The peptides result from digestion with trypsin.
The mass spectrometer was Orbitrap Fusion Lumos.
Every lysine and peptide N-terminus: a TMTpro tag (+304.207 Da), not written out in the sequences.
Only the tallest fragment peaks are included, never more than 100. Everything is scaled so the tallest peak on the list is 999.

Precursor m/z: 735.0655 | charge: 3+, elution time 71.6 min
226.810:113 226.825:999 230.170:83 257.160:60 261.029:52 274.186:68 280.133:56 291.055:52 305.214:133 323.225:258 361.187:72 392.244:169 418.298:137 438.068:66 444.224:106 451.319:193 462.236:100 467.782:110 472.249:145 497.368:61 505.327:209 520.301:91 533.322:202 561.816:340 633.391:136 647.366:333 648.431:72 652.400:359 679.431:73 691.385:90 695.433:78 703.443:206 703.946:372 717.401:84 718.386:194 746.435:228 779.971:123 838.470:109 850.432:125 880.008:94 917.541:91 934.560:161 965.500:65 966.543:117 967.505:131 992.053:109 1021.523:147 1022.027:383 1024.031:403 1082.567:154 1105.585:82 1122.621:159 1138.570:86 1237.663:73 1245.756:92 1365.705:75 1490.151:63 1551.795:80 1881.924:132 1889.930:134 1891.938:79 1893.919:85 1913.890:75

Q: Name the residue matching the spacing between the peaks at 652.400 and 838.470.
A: Between the peaks lies a gap of 186.070, matching tryptophan (W), for which the residue mass is 186.079.

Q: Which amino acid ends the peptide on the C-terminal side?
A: R, that is, arginine.

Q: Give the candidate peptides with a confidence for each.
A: SLFWQDGMPETKR
How sure: high, 99%

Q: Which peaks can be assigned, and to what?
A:
cleaved tag: 305.214
b1: 392.244
y5(2+): 467.782
b2: 505.327
y7(2+): 561.816
b3: 652.400
b4: 838.470
y5-17: 917.541
y5: 934.560
b5: 966.543
y7-17: 1105.585
y7: 1122.621
b7: 1138.570
y8: 1237.663
y9: 1365.705
y10: 1551.795

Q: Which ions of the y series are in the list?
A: y5, y7, y8, y9 and y10.

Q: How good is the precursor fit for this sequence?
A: Calculation gives m/z 735.0657, hence an error of -0.3 ppm.